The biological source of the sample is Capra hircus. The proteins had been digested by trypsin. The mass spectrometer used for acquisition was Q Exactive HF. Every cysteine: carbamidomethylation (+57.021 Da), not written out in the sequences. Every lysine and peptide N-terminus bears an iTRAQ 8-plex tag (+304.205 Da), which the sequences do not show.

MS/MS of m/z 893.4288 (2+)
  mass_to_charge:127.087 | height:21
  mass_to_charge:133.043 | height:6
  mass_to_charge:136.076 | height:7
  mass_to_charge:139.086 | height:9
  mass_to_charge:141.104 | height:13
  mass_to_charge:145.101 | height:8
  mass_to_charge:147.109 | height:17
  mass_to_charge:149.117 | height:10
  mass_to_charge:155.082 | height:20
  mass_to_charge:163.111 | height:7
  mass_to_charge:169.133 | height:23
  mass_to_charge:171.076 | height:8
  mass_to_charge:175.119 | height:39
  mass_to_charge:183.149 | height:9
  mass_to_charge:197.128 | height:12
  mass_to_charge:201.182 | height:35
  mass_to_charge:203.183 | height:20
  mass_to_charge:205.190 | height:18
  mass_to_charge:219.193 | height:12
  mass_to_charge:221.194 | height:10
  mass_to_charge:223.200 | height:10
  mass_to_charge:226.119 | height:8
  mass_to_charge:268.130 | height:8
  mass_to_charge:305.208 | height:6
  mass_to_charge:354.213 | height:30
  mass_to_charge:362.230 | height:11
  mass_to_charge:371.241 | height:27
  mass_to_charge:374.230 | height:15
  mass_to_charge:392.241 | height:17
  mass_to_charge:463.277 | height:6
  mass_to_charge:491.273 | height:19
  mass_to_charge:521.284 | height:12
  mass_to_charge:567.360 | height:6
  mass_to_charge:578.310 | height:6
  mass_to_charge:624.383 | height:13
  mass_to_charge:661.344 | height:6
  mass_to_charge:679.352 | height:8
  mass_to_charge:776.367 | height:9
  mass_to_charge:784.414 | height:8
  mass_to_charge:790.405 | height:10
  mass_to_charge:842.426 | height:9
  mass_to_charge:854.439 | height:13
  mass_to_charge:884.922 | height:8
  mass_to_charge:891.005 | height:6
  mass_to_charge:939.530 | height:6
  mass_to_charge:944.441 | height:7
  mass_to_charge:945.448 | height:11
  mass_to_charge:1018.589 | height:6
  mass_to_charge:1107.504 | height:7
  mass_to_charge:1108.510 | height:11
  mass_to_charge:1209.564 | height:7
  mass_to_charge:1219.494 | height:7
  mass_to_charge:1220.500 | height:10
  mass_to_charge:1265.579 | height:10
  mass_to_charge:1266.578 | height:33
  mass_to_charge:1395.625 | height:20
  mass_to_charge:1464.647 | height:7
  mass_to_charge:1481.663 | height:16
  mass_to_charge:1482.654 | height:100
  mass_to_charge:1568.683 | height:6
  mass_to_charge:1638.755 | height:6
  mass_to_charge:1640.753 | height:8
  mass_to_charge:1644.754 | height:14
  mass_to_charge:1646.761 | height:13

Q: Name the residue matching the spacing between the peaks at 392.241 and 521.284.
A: A residue mass of 129.043, that of glutamate (E), matches the observed gap of 129.043.

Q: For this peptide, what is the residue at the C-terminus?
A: Arginine, symbol R.

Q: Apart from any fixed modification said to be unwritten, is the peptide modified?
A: No, nothing to report.

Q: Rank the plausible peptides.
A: SEGTYCCGPVPVR
Certainty: confident, 99%
Other candidates: none found

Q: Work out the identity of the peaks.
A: 133.043: Imm-C(cam), 136.076: Imm-Y, 175.119: y(1), 354.213: y(3)-NH3, 371.241: y(3), 392.241: b(1), 521.284: b(2), 567.360: y(5), 578.310: b(3), 624.383: y(6), 661.344: b(4)-H2O, 679.352: b(4), 784.414: y(7), 842.426: b(5), 884.922: precursor-NH3^2+, 944.441: y(8), 1107.504: y(9), 1219.494: b(8), 1220.500: b(8) 13C, 1265.579: y(11)

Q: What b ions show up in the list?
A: b1, b2, b3, b4, b5 and b8.

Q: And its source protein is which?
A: Protein-glutamine gamma-glutamyltransferase 2 (A0A8C2Y3X0), residues 365 to 377 (not unique: other genes encoding it, 3).

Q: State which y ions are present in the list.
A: y1, y3, y5, y6, y7, y8, y9 and y11.

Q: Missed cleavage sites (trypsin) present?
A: No missed sites.